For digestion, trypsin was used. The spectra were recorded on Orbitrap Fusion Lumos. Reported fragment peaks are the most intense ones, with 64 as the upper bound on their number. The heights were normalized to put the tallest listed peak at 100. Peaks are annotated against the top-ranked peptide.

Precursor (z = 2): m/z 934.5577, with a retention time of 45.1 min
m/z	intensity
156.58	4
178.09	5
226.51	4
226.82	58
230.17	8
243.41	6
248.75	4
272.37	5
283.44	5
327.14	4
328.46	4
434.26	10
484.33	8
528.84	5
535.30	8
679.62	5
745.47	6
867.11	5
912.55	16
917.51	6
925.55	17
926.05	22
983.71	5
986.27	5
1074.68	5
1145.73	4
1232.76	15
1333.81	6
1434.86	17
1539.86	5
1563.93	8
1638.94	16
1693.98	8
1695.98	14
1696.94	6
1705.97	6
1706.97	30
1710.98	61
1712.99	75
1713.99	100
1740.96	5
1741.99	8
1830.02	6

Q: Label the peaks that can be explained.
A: 484.33 = y4, 1074.68 = y7, 1145.73 = y8, 1232.76 = y9, 1333.81 = y10, 1434.86 = y11, 434.26 = b1, 535.30 = b2, 1693.98 = b11, 528.84 = y7-18^2, 925.55 = prec-18^2, 926.05 = prec-17^2

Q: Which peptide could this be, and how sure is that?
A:
* [TMTpro]-ETTSATGK[TMTpro]PVLR (confidence 0.99)

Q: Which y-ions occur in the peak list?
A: y4, y7, y8, y9, y10 and y11.

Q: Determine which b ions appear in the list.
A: b1, b2 and b11.

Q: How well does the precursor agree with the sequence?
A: Using the theoretical m/z of 934.5585, one obtains an error of -0.8 ppm.

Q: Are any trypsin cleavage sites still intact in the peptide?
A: Zero.